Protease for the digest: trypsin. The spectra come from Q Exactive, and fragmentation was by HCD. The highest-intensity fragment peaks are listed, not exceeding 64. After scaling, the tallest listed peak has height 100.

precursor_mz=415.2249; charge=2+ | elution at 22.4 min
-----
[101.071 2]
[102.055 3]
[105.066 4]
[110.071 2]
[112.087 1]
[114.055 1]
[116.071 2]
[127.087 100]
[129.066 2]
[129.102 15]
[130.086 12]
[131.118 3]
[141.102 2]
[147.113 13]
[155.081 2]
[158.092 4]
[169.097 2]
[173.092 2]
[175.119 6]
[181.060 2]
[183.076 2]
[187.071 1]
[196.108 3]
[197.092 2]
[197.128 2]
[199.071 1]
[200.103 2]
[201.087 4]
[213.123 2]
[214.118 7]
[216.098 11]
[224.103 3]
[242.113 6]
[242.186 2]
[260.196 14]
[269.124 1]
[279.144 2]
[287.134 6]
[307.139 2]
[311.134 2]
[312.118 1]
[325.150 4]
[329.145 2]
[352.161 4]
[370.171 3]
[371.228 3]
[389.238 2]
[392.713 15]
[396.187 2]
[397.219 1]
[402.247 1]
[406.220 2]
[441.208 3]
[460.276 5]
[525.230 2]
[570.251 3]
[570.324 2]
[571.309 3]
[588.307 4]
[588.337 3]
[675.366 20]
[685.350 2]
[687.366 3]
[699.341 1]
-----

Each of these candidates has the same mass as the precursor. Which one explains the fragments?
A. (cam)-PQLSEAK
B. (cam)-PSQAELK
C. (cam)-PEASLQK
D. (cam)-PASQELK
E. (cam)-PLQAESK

B
Number of matched b and y ions: 3 for A, 11 for B, 3 for C, 7 for D and 3 for E.

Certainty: probable
Ions assigned: 147.11 y1, 260.20 y2, 389.24 y3, 460.28 y4, 588.34 y5, 675.37 y6, 155.08 b1, 242.11 b2, 370.17 b3, 441.21 b4, 570.25 b5, 129.10 y1-H2O, 130.09 y1-NH3, 242.19 y2-H2O, 371.23 y3-H2O, 570.32 y5-H2O, 571.31 y5-NH3, 224.10 b2-H2O, 352.16 b3-H2O, 127.09 a1, 214.12 a2, 406.22 precursor-H2O 2+, 173.09 internal AE-CO, 183.08 internal AE-H2O, 200.10 internal QA, 201.09 internal AE, 216.10 internal SQ, 269.12 internal SQA-H2O, 287.13 internal SQA, 311.13 internal QAE-H2O, 329.15 internal QAE, 101.07 Imm-Q, 102.06 Imm-E